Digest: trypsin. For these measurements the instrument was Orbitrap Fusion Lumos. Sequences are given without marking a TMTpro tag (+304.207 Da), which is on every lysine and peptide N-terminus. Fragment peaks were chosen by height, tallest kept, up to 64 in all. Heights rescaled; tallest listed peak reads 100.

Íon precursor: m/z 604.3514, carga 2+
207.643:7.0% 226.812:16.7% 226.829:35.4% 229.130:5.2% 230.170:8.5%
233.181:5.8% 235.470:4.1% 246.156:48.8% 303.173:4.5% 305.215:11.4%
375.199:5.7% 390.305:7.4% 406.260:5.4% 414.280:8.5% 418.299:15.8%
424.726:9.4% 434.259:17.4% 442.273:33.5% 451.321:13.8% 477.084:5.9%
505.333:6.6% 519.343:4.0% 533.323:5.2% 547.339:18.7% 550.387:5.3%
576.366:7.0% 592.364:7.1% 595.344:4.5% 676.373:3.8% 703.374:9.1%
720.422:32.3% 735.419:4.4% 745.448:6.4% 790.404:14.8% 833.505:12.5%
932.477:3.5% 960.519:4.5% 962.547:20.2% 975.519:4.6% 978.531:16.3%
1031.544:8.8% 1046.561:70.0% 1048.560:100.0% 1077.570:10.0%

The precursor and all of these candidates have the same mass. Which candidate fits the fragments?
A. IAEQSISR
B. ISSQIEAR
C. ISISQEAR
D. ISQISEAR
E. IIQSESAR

Answer B: ISSQIEAR. The b and y ion matches total 2 for A, 10 for B, 8 for C, 8 for D and 4 for E.

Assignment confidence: 0.99
Peak labels:
229.130: y2-NH3
246.156: y2
305.215: tag ion
375.199: y3
390.305: a1
418.299: b1
505.333: b2
592.364: b3
595.344: precursor-H2O++
703.374: y6
720.422: b4
790.404: y7
833.505: b5
962.547: b6